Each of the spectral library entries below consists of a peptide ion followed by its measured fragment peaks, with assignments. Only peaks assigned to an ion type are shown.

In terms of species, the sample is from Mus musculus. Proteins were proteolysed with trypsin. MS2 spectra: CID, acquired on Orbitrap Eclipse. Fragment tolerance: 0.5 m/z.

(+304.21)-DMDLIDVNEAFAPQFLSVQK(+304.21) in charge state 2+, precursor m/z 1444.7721
765.61 24 y4
892.33 22 b5 or y13²⁺
1007.62 49 b6
1025.59 58 y6
1153.65 37 y7
1202.66 28 b8-H2O
1220.61 33 b8
1250.81 100 y8
1251.76 44 y8+i
1321.74 47 y9 or a9
1349.59 29 b9
1420.74 61 b10
1539.72 26 y11 or a11
1567.76 54 b11
1638.75 80 b12
1735.91 47 b13
1864.04 69 b14
1881.85 28 y14
Est. probability: 99%